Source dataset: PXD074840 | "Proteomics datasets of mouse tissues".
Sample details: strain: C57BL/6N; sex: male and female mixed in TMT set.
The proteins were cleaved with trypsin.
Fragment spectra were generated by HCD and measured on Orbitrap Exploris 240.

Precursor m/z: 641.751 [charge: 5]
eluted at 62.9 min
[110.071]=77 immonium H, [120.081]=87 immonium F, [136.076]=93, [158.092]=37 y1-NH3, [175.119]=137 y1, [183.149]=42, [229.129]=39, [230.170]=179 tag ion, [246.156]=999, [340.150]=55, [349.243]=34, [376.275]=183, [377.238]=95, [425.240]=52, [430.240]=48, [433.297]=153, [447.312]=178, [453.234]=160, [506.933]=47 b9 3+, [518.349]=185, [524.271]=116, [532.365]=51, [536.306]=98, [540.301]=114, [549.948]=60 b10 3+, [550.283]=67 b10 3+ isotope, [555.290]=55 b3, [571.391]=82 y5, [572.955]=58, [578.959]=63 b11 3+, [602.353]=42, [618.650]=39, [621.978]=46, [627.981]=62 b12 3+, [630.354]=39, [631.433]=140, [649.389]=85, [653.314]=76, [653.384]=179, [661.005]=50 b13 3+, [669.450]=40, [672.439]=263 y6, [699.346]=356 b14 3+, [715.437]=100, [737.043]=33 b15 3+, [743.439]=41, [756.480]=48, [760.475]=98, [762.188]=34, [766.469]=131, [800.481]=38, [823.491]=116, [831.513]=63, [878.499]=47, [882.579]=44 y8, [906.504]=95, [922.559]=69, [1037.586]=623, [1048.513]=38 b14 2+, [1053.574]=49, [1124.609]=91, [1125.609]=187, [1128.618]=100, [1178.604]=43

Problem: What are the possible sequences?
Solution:
1. [TMT6plex]-GMHPNK[TMT6plex]EEHESFVDINPLTGIILR - very high, 99%
Apparently also in the isolation window: [TMT6plex]-FYLLGVDAR (2+), giving 246.156 is y2, 540.301 is b2, 630.354 is y6, 653.384 is b3, 743.439 is y7, 766.469 is b4, 823.491 is b5, 906.504 is y8, 922.559 is b6, 1037.586 is b7